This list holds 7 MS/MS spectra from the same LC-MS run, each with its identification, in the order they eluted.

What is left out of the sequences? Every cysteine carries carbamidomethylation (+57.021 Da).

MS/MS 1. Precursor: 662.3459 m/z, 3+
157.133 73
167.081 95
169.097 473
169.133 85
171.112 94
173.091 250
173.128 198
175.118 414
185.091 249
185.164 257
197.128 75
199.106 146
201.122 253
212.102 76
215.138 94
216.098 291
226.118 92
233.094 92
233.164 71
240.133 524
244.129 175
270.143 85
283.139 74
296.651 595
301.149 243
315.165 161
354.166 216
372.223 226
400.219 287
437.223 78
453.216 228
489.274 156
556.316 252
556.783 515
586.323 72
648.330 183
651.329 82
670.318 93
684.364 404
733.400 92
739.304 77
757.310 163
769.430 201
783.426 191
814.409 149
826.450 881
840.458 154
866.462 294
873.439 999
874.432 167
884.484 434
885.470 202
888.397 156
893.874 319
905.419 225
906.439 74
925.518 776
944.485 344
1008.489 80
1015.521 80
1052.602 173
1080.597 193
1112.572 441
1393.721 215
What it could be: {"IGRIEDVTPVPTDCTRR": 0.99}
Mass error: -0.1 ppm; Intensity explained: 26%; Bond coverage: 8 of 16; Precursor neutral mass: 1984.016 Da; Order not shown by the fragments: I1-G2, R3-D6, P9-V10, P11-T12, C14-R16
Assignments: 171.11 (b2+) | 175.12 (y1+) | 296.65 (y4++) | 354.17 (y5++) | 453.22 (y7++) | 651.33 (y11++) | 684.36 (b6+) | 783.43 (b7+) | 866.46 (b8-H2O+) | 884.48 (b8+) | 888.40 (y7-NH3+) | 905.42 (y7+) | 1052.60 (a10+) | 1080.60 (b10+) | 1393.72 (b13+)

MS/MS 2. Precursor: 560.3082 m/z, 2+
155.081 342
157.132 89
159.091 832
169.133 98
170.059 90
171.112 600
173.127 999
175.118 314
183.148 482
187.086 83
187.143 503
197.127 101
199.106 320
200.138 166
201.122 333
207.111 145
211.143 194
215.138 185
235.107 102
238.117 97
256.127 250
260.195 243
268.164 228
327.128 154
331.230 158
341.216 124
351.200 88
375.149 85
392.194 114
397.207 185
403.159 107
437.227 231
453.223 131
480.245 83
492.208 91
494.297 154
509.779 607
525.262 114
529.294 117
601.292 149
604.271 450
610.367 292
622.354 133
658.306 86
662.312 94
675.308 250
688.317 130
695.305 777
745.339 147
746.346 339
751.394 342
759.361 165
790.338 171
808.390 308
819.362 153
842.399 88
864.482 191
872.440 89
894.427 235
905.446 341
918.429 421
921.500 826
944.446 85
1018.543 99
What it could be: {"TPGLEQYAIK": 0.99}
Mass error: +4.2 ppm; Intensity explained: 31%; Bond coverage: 8 of 9; Precursor neutral mass: 1118.602 Da; Order not shown by the fragments: I9-K10
Assignments: 171.11 (a2+) | 199.11 (b2+) | 238.12 (b3-H2O+) | 256.13 (b3+) | 260.20 (y2+) | 268.16 (internal-PGL) | 331.23 (y3+) | 351.20 (b4-H2O+) | 397.21 (internal-PGLE) | 480.25 (b5-H2O+) | 492.21 (internal-EQYA) | 494.30 (y4+) | 509.78 (y9++) | 525.26 (internal-PGLEQ) | 622.35 (y5+) | 751.39 (y6+) | 842.40 (b8-H2O+) | 864.48 (y7+) | 921.50 (y8+) | 1018.54 (y9+)

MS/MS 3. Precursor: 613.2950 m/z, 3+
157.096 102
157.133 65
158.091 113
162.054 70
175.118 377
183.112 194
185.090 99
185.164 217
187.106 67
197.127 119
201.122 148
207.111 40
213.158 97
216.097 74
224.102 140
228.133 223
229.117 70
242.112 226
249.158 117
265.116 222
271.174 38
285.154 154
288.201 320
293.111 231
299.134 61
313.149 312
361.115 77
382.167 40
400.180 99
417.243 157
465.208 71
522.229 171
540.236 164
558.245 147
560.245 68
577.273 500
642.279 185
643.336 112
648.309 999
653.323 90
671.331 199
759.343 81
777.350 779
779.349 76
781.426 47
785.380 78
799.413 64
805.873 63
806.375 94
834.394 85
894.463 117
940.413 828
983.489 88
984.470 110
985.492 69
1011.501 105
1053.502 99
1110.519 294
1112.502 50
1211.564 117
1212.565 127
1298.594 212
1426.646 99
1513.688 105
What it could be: {"GAVPSGASTGIYEACELR": 0.99}
Mass error: -2.4 ppm; Intensity explained: 69%; Bond coverage: 14 of 17; Precursor neutral mass: 1836.863 Da; Order not shown by the fragments: G1-V3, G6-A7
Assignments: 157.10 (internal-PS-CO) | 158.09 (y1-NH3+) | 175.12 (y1+) | 185.09 (internal-PS) | 197.13 (internal-VP) | 216.10 (internal-SGA) | 224.10 (internal-PSG-H2O) | 228.13 (b3+) | 242.11 (internal-PSG) | 265.12 (internal-YE-CO) | 271.17 (y2-NH3+) | 288.20 (y2+) | 293.11 (internal-YE) | 313.15 (internal-PSGA) | 361.12 (internal-EAC) | 400.18 (internal-PSGAS) | 417.24 (y3+) | 560.25 (y4-NH3+) | 577.27 (y4+) | 648.31 (y5+) | 759.34 (y6-H2O+) | 777.35 (y6+) | 785.38 (b10+) | 805.87 (y15++) | 806.38 (y15++ isotope) | 940.41 (y7+) | 1053.50 (y8+) | 1110.52 (y9+) | 1211.56 (y10+) | 1212.57 (y10+ isotope) | 1298.59 (y11+) | 1426.65 (y13+) | 1513.69 (y14+)

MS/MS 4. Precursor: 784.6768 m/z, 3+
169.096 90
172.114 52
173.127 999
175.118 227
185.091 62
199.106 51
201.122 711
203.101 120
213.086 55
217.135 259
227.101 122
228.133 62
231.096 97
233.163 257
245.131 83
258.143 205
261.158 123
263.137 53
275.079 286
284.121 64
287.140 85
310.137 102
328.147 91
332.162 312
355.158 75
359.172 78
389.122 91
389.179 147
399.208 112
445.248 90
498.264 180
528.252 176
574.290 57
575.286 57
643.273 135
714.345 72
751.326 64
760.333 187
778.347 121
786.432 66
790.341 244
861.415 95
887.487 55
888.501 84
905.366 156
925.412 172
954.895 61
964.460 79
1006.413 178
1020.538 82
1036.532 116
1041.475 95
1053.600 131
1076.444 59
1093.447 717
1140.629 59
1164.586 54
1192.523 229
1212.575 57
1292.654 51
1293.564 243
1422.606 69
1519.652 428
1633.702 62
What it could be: {"TVMINCNPETVSTDFDESHR": 0.99}
Mass error: -3.1 ppm; Intensity explained: 70%; Bond coverage: 16 of 19; Precursor neutral mass: 2351.009 Da; Order not shown by the fragments: T1-V2, N5-C6, S18-H19
Assignments: 173.13 (a2+) | 175.12 (y1+) | 199.11 (internal-PE-CO) | 201.12 (b2+) | 203.10 (internal-ET-CO) | 213.09 (internal-ET-H2O) | 217.14 (internal-MI-CO) | 227.10 (internal-PE) | 228.13 (internal-IN) | 231.10 (internal-ET) | 245.13 (internal-MI) | 275.08 (internal-NC) | 310.14 (internal-PET-H2O) | 328.15 (internal-PET) | 332.16 (b3+) | 359.17 (internal-MIN) | 389.12 (internal-NCN) | 399.21 (y3+) | 445.25 (b4+) | 528.25 (y4+) | 643.27 (y5+) | 751.33 (y13-H2O++) | 760.33 (y13++) | 790.34 (y6+) | 905.37 (y7+) | 1006.41 (y8+) | 1076.44 (y18++) | 1093.45 (y9+) | 1192.52 (y10+) | 1293.56 (y11+) | 1422.61 (y12+) | 1519.65 (y13+) | 1633.70 (y14+)

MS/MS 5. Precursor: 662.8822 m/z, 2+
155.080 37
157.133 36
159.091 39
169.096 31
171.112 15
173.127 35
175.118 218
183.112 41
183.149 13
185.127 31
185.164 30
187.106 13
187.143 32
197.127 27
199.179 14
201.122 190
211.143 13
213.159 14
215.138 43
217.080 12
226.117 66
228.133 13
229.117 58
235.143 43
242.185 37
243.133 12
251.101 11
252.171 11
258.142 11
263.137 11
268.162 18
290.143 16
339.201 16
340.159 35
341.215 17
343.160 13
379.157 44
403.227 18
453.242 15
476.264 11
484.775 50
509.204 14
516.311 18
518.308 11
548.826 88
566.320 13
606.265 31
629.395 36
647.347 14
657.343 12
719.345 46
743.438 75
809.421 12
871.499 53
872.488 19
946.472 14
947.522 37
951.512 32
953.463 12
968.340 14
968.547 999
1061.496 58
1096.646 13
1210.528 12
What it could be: {"DLKPQNLLIDR": 0.99}
Mass error: -0.9 ppm; Intensity explained: 69%; Bond coverage: 9 of 10; Precursor neutral mass: 1323.750 Da; Order not shown by the fragments: D1-L2
Assignments: 175.12 (y1+) | 201.12 (a2+) | 226.12 (internal-PQ) | 228.13 (internal-NL) | 229.12 (b2+) | 242.19 (internal-LK) | 290.14 (y2+) | 339.20 (b3-H2O+) | 340.16 (internal-PQN) | 341.22 (internal-NLL) | 403.23 (y3+) | 453.24 (internal-PQNL) | 476.26 (y8-NH3++) | 484.78 (y8++) | 516.31 (y4+) | 518.31 (b9++) | 548.83 (y9++) | 629.40 (y5+) | 743.44 (y6+) | 871.50 (y7+) | 951.51 (y8-NH3+) | 968.55 (y8+) | 1096.65 (y9+)

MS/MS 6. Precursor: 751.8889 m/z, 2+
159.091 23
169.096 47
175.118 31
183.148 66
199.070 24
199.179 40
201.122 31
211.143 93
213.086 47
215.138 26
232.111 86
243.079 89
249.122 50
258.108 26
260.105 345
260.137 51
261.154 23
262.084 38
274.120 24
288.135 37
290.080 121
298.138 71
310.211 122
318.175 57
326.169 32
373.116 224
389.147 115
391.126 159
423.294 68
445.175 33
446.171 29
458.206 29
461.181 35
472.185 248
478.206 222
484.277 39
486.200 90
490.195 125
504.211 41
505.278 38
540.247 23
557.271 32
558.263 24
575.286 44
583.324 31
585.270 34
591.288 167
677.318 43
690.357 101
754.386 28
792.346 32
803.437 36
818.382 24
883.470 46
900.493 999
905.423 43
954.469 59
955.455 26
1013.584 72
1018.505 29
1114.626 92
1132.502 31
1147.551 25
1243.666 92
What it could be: {"VCETIPIVLCGNK": 0.99}
Mass error: -0.0 ppm; Intensity explained: 75%; Bond coverage: 10 of 12; Precursor neutral mass: 1501.763 Da; Order not shown by the fragments: V1-C2, N12-K13
Assignments: 183.15 (internal-IP-CO) | 211.14 (internal-IP) | 215.14 (internal-TI) | 232.11 (a2+) | 260.11 (b2+) | 261.15 (y2+) | 262.08 (internal-CE-CO) | 274.12 (internal-LC) | 290.08 (internal-CE) | 310.21 (internal-PIV) | 318.18 (y3+) | 373.12 (internal-CET-H2O) | 389.15 (b3+) | 391.13 (internal-CET) | 423.29 (internal-IPIV) | 461.18 (y4-NH3+) | 472.19 (b4-H2O+) | 478.21 (y4+) | 490.20 (b4+) | 504.21 (internal-CETI) | 583.32 (internal-PIVLC) | 585.27 (b5-H2O+) | 591.29 (y5+) | 690.36 (y6+) | 803.44 (y7+) | 883.47 (y8-NH3+) | 900.49 (y8+) | 1013.58 (y9+) | 1114.63 (y10+) | 1243.67 (y11+)

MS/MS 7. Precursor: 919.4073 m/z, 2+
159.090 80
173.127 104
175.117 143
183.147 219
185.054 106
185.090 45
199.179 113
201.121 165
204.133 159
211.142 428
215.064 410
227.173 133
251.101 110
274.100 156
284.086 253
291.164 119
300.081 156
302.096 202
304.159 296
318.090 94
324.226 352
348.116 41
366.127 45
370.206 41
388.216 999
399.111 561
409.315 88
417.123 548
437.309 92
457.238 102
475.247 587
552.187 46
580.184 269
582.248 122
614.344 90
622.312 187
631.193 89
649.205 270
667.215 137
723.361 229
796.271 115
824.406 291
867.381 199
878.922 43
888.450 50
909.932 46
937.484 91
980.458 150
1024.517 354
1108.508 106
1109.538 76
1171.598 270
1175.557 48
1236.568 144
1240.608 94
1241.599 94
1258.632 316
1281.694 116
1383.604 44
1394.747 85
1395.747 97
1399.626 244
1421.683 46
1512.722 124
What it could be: {"(+42.01)-GDSDYSFSLTTFSPSGK": 0.99}
Mass error: -2.9 ppm; Intensity explained: 66%; Bond coverage: 14 of 16; Precursor neutral mass: 1836.800 Da; Order not shown by the fragments: G1-D2, G16-K17
Assignments: 173.13 (internal-SL-CO) | 185.09 (internal-SP) | 201.12 (internal-SL) | 204.13 (y2+) | 215.06 (b2+) | 251.10 (internal-YS) | 274.10 (a3+) | 284.09 (b3-H2O+) | 291.16 (y3+) | 300.08 (internal-DSD-H2O) | 302.10 (b3+) | 318.09 (internal-DSD) | 348.12 (internal-SDY-H2O) | 366.13 (internal-SDY) | 370.21 (y4-H2O+) | 388.22 (y4+) | 399.11 (b4-H2O+) | 417.12 (b4+) | 457.24 (y5-H2O+) | 475.25 (y5+) | 552.19 (a5+) | 580.18 (b5+) | 622.31 (y6+) | 649.21 (b6-H2O+) | 667.22 (b6+) | 723.36 (y7+) | 796.27 (b7-H2O+) | 824.41 (y8+) | 937.48 (y9+) | 1024.52 (y10+) | 1171.60 (y11+) | 1240.61 (y12-H2O+) | 1241.60 (y12-NH3+) | 1258.63 (y12+) | 1421.68 (y13+)

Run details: Digestion enzyme: trypsin. Run on Q Exactive, fragmented with HCD.